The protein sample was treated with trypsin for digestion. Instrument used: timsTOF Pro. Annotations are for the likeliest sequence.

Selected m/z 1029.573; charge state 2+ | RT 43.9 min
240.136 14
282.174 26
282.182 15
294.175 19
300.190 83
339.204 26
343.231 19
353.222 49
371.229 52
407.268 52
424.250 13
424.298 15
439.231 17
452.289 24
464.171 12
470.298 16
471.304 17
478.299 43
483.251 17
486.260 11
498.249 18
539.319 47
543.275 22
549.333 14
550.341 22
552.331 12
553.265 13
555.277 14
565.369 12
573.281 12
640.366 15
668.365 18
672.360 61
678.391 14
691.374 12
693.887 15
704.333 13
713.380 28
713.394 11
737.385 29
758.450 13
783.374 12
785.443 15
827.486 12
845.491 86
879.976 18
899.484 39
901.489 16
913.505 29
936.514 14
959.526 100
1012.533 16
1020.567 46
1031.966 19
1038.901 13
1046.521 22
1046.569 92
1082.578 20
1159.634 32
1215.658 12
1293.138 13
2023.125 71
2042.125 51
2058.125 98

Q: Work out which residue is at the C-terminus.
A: Lysine, i.e. K.

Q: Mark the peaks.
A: 282.18 = b3-H2O, 294.18 = y2, 300.19 = b3, 353.22 = b4-H2O, 371.23 = b4, 407.27 = y3, 439.23 = internal PAQAA, 452.29 = b5-H2O, 470.30 = b5, 478.30 = y4, 539.32 = b6-H2O, 549.33 = y5, 672.36 = b7, 693.89 = y13(2+), 785.44 = b8, 845.49 = y8, 879.98 = y17(2+), 899.48 = b9, 936.51 = y18(2+), 959.53 = y9, 1020.57 = parent-H2O(2+), 1046.57 = y10, 1082.58 = b11-NH3, 1159.63 = y11, 2058.13 = parent

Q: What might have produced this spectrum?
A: VSIAVSDLNLSNPAQAALFK (good, 90%)

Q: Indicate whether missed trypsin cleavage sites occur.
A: None were missed.

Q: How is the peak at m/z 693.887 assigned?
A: Peak m/z 693.887 -> y13(2+): the last 13 residues (LNLSNPAQAALFK), charge 2+.

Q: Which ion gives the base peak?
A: m/z 959.526 represents y9, namely the last 9 residues (NPAQAALFK), charge 1+.

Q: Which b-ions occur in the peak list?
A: b3, b4, b5, b7, b8 and b9.